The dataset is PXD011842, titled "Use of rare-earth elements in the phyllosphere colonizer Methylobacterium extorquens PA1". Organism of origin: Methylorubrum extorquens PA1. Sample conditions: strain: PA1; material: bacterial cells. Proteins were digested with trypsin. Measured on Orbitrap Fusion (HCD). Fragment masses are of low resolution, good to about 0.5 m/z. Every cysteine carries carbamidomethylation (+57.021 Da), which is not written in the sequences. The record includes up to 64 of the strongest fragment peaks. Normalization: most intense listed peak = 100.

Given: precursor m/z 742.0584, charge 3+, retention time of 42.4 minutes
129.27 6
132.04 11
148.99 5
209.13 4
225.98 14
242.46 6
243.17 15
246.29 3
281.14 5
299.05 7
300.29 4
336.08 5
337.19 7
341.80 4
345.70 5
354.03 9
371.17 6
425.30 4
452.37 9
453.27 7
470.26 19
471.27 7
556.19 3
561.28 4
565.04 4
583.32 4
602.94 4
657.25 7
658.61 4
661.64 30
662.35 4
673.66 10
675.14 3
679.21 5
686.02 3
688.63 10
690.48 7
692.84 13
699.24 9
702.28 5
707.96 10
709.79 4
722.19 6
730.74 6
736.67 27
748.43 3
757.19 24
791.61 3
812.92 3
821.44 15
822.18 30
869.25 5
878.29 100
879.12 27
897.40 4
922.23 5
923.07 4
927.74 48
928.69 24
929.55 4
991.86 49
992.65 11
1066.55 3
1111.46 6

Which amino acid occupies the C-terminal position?
Arginine, R.

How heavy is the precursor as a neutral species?
It comes to 2223.153 Da, via (m/z − 1.00728) × 3.

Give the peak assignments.
y4 = 561.28 | y5 = 690.48 | y9++ = 565.04 | y12++ = 692.84 | y13++ = 757.19 | y14++ = 821.44 | y15++ = 878.29 | y16++ = 927.74 | y17++ = 991.86 | y17+++ = 661.64 | b2 = 243.17 | b3 = 371.17 | b4 = 470.26 | b5 = 583.32 | b2-NH3 = 225.98 | b4-H2O = 452.37 | b4 M+1 = 471.27

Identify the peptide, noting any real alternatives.
NQKVIEEAPSPLLDEETRR - 99%